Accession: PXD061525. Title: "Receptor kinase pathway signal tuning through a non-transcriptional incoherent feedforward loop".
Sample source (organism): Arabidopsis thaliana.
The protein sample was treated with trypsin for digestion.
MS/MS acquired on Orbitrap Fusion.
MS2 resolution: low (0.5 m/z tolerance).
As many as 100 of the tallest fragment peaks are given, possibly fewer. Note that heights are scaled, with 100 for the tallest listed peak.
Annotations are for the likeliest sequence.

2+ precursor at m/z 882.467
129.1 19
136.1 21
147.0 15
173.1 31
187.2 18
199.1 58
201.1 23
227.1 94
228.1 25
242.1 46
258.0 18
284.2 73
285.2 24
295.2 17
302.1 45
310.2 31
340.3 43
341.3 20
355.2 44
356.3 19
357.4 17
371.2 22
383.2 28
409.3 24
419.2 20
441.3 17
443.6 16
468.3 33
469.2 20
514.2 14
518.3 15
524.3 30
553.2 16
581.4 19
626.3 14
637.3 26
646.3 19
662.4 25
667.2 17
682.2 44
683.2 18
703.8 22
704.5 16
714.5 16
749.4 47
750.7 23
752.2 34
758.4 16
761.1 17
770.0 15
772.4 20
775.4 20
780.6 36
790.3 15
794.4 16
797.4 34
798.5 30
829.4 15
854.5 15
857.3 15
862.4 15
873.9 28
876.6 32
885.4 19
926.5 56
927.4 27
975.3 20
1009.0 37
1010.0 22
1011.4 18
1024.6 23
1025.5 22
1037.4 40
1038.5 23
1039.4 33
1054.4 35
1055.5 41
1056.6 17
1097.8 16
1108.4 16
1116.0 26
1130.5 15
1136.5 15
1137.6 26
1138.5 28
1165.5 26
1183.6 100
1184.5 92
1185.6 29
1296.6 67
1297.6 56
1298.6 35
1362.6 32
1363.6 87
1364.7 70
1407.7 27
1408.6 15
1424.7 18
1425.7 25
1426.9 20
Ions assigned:
| m/z | ion |
|---|---|
| 147.0 | y1 +K |
| 310.2 | y2 +Y |
| 409.3 | y3 +V |
| 524.3 | y4 +D |
| 637.3 | y5 +L |
| 797.4 | y6 +C(cam) |
| 926.5 | y7 +E |
| 1054.4 | y8 +Q |
| 1183.6 | y9 +E |
| 1296.6 | y10 +I |
| 1424.7 | y11 +Q |
| 227.1 | b2 +LL |
| 340.3 | b3 +L |
| 468.3 | b4 +Q |
| 581.4 | b5 +I |
| 129.1 | y1-H2O |
| 1165.5 | y9-H2O |
| 1407.7 | y11-NH3 |
| 199.1 | a2 |
| 136.1 | immonium Y |
| 927.4 | y7 M+1 |
| 1184.5 | y9 M+1 |
| 1297.6 | y10 M+1 |
| 1408.6 | y11-NH3 M+1 |
Best match: LLLQIEQEC(cam)LDVYK
Estimated probability: 99%
Modifications: carbamidomethylation on C9
Theoretical neutral mass: 1762.9175 Da
Intensity explained: 33%
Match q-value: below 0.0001